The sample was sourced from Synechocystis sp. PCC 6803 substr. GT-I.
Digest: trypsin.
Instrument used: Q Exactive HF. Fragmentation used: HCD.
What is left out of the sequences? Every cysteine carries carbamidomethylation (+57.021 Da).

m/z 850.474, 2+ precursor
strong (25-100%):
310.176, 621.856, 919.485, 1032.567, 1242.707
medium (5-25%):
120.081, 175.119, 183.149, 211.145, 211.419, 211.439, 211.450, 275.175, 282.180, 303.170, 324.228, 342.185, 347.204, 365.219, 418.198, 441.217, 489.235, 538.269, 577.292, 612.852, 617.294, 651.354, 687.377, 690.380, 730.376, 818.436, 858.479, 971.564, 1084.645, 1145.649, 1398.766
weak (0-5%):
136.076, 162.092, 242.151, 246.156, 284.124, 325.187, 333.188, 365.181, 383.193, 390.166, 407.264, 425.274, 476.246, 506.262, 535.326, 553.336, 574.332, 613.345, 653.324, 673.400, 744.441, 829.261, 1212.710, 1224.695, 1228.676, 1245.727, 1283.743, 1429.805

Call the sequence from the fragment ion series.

The precursor m/z of 850.474 at charge 2+ translates to a neutral mass of 1698.933 Da.

y ions in order from the C-terminus, measured from water plus a proton (19.018):
y1 175.119: +156.101 = R
y2 246.156: +71.037 = A
y3 347.204: +101.048 = T
y4 476.246: +129.042 = E
y5 577.292: +101.046 = T
y6 690.380: +113.088 = L/I
y7 818.436: +128.056 = Q
y8 919.485: +101.049 = T
y9 1032.567: +113.082 = L/I
y10 1145.649: +113.082 = L/I
y11 1242.707: +97.058 = P
What is left from the last y ion to MH+: 457.23 = a gap, left open

Together the steps give [457.23]PLLTQLTETAR, with each open stretch written as its mass. L stands for leucine or isoleucine, which have the same mass.

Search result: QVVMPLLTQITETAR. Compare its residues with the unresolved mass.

457.23 Da is QVVM, whose residues add up to 457.236.
The peptide's calculated mass is 1698.934 Da.

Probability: 99%
Peak labels: 1242.707 -> y11, 919.485 -> y8, 310.176 -> b3-NH3, 1032.567 -> y9, 621.856 -> y11 2+, 441.217 -> b4-NH3, 183.149 -> internal PL-CO, 818.436 -> y7, 211.145 -> internal PL, 324.228 -> internal PLL, 577.292 -> y5, 690.380 -> y6, 651.354 -> b6-NH3, 538.269 -> b5-NH3, 687.377 -> y12 2+, 175.119 -> y1, 1145.649 -> y10, 612.852 -> y11-H2O 2+, 342.185 -> internal MPL, 347.204 -> y3, 425.274 -> internal PLLT, 476.246 -> y4, 1224.695 -> b11, 553.336 -> internal PLLTQ, 246.156 -> y2, 242.151 -> internal QI, 613.345 -> y11-NH3 2+